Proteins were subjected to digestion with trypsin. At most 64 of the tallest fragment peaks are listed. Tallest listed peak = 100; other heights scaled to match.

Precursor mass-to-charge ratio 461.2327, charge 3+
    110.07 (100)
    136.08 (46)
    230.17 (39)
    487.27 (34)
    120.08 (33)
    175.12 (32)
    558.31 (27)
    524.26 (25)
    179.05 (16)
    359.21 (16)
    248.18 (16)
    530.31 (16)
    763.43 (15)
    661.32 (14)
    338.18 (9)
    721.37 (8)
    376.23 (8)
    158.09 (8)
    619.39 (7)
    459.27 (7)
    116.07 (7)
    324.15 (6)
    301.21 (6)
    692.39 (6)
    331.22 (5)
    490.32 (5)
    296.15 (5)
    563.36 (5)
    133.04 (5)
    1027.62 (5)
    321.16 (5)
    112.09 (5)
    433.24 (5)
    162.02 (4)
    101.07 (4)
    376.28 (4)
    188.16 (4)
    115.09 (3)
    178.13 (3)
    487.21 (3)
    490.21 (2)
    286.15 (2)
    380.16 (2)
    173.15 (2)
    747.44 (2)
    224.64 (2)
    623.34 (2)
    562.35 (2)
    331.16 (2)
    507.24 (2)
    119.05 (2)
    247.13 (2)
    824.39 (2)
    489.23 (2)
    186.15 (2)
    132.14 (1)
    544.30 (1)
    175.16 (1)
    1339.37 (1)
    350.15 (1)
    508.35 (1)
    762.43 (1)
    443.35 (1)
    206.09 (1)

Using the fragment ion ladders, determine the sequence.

Since the precursor at m/z 461.2327 has charge 3+, its neutral mass is 1380.676 Da.

y series from the C-terminal end, starting value H2O + H+ (19.018):
y1 175.12: +156.10 = R
y2 338.18: +163.06 = Y
y3 524.26: +186.08 = W
y4 661.32: +137.06 = H
y5 824.39: +163.07 = Y
Intact peptide (MH+) less the final y ion: 557.29 = a gap, left open

Start at 1.007 (a proton) and follow the b series from the N-terminus:
b1 359.21: +358.20 = E with the terminal +229.16
b2 487.27: +128.06 = Q
b3 558.31: +71.04 = A
b4 721.37: +163.06 = Y

The spectrum matches (+229.16)-EQAYHWYR, whose calculated mass is 1380.678 Da.

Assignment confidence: very high, 99%
Peak labels: 110.07 (imm(H)), 136.08 (imm(Y)), 230.17 (tag ion), 487.27 (b2), 175.12 (y1), 558.31 (b3), 524.26 (y3), 359.21 (b1), 530.31 (a3), 661.32 (y4), 338.18 (y2), 721.37 (b4), 158.09 (y1-NH3), 459.27 (a2), 324.15 (internal-HW), 331.22 (a1), 296.15 (internal-HW-CO), 321.16 (y2-NH3), 112.09 (imm(R-NH3)), 101.07 (imm(Q)), 487.21 (internal-YHW), 331.16 (y4^2), 507.24 (y3-NH3), 824.39 (y5), 350.15 (internal-WY)